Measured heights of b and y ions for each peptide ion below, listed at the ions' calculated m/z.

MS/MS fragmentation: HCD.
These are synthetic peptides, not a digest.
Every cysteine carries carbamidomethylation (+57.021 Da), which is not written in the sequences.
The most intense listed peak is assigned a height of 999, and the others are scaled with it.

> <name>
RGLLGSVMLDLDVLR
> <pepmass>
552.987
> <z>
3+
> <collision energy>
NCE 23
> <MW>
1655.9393
     Ion m/z      rel_int   Annotation
     175.119           60           y1
     288.203           70           y2
     292.679           20         b6++
     308.195           40         y5++
     327.214           10           b3
     342.214          130         b7++
     365.708           30         y6++
     387.271          110           y3
     407.734          230         b8++
     422.250          170         y7++
     440.298           40           b4
     464.276          140         b9++
     487.771          210         y8++
     497.319           30           b5
     502.298          430           y4
     521.789          160        b10++
     537.305           20         y9++
     578.331           30        b11++
     584.352          240           b6
     615.382          360           y5
     635.845           60        b12++
     683.420          999           b7
     730.409          979           y6
     814.460          719           b8
     843.493          539           y7
     927.544           50           b9
     974.534          200           y8
    1042.571          130          b10
//

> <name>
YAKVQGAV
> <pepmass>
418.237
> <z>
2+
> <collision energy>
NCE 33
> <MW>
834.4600
     Ion m/z      rel_int   Annotation
     118.086          999           y1
     189.123          260           y2
     235.108          230           b2
     295.668           20         b5++
     324.179           40         b6++
     363.203           90           b3
     374.203          120           y4
     462.271          180           b4
     473.272           60           y5
     590.330          120           b5
     601.367          390           y6
     647.351          330           b6
     672.404          380           y7
     718.388          170           b7
//

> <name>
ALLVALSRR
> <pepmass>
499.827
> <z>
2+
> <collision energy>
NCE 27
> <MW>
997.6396
     Ion m/z      rel_int   Annotation
     175.119          999           y1
     185.128          819           b2
     266.172           30         y4++
     298.213          929           b3
     301.690           80         y5++
     331.220           60           y2
     351.224          260         y6++
     397.281          230           b4
     407.767          829         y7++
     418.252          170           y3
     464.309          190         y8++
     531.336          240           y4
     581.402           60           b6
     602.373          589           y5
     701.442          340           y6
     814.526          140           y7
     824.535          490           b8
//

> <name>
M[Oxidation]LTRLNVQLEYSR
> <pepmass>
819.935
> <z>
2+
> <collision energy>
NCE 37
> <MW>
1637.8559
     Ion m/z      rel_int   Annotation
     175.119          999           y1
     261.127          120           b2
     262.151          310           y2
     373.205           90         b6++
     425.214          679           y3
     554.257          270           y4
     639.352          140        y10++
     667.341          430           y5
     745.403          110           b6
     746.418          899        y12++
     795.400          559           y6
     894.468          380           y7
     972.530          110           b8
    1008.511          869           y8
    1121.595          749           y9
//

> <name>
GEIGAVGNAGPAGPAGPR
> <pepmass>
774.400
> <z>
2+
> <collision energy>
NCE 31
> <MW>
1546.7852
     Ion m/z      rel_int   Annotation
     175.119           60           y1
     187.071           90           b2
     272.172           30           y2
     300.155           70           b3
     329.193           90           y3
     357.177           70           b4
     428.214          160           b5
     497.283          100           y5
     527.282           60           b6
     554.305          120           y6
     584.304           40           b7
     624.826           20        y15++
     625.342           30           y7
     722.394          290           y8
     769.384           30           b9
     779.416          639           y9
     850.453          250          y10
     964.496          150          y11
    1021.517          999          y12
    1120.586          270          y13
    1191.623           70          y14
    1248.644          110          y15
//

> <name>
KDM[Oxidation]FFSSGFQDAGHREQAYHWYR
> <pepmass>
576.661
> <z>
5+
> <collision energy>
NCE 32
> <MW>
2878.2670
     Ion m/z      rel_int   Annotation
     175.119          379           y1
     196.086           15         b3++
     244.129           91           b2
     331.164          257         y4++
     338.182          136           y2
     343.154           45         b5++
     386.670          151         b6++
     391.165          272           b3
     412.696           76         y5++
     448.214           15         y6++
     482.566           76       y10+++
     501.573          166       y11+++
     512.243           45         y7++
     524.262          394           y3
     525.252          605       y12+++
     538.233          999           b4
     563.594          575       y13+++
     606.280          379       y14+++
     654.815          166         y9++
     655.303          379       y15+++
     661.320          272           y4
     674.310          469       y16+++
     685.301          318           b5
     703.321          379       y17+++
     723.345          151        y10++
     732.332          182       y18+++
     751.855          439        y11++
     772.333          106           b6
     787.374          605        y12++
     824.384           91           y5
     844.887          741        y13++
     859.365           30           b7
     895.421           45           y6
     908.917          363        y14++
     916.387          121           b8
     982.451           45        y15++
    1010.962           76        y16++
    1023.480           30           y7
    1152.522           15           y8
//

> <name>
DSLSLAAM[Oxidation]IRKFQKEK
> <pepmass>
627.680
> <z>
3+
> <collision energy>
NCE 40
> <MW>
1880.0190
     Ion m/z      rel_int   Annotation
     147.113          999           y1
     203.066          619           b2
     276.155          350           y2
     316.150          100           b3
     403.182          170           b4
     404.250          300           y3
     532.309          130           y4
     601.832           80        b11++
     612.350           70         y9++
     647.869          190        y10++
     679.377          160           y5
     683.387          420        y11++
     739.929          280        y12++
     783.445          370        y13++
     807.472          100           y6
     963.573          110           y7
//